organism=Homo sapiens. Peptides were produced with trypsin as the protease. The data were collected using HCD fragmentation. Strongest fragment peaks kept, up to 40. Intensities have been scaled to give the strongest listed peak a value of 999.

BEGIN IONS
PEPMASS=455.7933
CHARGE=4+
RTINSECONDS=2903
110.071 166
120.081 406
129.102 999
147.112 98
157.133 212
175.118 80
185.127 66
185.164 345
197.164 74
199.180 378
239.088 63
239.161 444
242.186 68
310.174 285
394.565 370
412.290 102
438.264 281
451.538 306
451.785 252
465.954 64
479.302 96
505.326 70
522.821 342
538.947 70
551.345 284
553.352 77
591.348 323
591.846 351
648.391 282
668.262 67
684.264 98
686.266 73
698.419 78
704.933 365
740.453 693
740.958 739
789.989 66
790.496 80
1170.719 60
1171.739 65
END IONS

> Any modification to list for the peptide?
Negative.

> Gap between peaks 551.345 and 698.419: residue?
The peaks are 147.074 apart, matching phenylalanine (F) with residue mass 147.068.

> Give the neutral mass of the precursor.
1819.144 Da, from (m/z − 1.00728) × 4.

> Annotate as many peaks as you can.
147.11 is y_1, 310.17 is y_2, 438.26 is y_3, 551.35 is y_4, 698.42 is y_5, 648.39 is y_10²⁺, 704.93 is y_11²⁺, 740.45 is y_12²⁺, 789.99 is y_13²⁺, 242.19 is b_2, 412.29 is b_4, 505.33 is b_9²⁺, 129.10 is y_1-H2O, 553.35 is b_10-NH3²⁺, 451.54 is p-NH3⁴⁺, 120.08 is imm. F, 451.79 is p-NH3⁴⁺ iso1, 740.96 is y_12²⁺ iso1, 790.50 is y_13²⁺ iso1

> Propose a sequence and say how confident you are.
- KLVALQLRSIFIKYK (confident, 99%)

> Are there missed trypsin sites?
3 missed, following K1, R8 and K13.

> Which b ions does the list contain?
b2, b4 and b9.

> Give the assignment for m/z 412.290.
For m/z 412.290, the assignment is b_4: the first 4 residues (KLVA), charge 1+.

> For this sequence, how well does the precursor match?
The computed m/z is 455.7935; the error is therefore -0.4 ppm.